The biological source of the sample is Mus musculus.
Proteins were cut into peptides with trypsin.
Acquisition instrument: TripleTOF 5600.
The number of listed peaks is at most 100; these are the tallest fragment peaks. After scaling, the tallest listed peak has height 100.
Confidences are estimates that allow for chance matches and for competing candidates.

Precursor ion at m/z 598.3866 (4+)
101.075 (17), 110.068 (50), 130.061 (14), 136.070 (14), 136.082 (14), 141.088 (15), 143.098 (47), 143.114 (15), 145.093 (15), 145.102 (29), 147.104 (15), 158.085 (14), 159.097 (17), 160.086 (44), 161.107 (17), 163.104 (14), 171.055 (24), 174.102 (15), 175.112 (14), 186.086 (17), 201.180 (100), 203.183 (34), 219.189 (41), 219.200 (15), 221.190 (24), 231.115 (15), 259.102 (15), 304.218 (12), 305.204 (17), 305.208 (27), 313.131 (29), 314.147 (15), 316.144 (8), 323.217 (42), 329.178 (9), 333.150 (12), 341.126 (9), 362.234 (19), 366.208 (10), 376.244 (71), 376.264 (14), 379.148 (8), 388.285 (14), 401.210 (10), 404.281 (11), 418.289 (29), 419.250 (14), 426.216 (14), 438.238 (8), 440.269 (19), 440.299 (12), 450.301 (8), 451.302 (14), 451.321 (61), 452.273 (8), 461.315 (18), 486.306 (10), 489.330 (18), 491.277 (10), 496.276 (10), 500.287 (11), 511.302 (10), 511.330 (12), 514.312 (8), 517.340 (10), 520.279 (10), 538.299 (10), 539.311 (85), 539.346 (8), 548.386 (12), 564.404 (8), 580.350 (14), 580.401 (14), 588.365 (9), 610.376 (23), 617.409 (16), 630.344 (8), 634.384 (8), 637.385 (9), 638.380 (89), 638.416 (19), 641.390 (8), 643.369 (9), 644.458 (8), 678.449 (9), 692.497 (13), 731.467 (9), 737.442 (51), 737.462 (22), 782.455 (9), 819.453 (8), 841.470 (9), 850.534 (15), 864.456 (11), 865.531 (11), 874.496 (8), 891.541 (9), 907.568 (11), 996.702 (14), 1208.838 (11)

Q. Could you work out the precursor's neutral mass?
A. The m/z less the proton mass (1.00728), all multiplied by 4, is 2389.517 Da.

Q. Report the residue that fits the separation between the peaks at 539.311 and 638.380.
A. A gap of 99.069 fits valine (V), residue mass 99.068.

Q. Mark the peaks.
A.
y1 +K(itraq8)	451.321
y3 +LK(itraq8)	996.702
y4^2+ +V	548.386
y5 +L	1208.838
b1 +(itraq8)-A	376.244
b2 +Y	539.311
b3 +V	638.380
b4 +V	737.442
b5 +L	850.534
b6 +G	907.568
a3	610.376

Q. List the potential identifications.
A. (itraq8)-AYVVLGQFLVLK(itraq8)K(itraq8)
Confidence: firm, 99%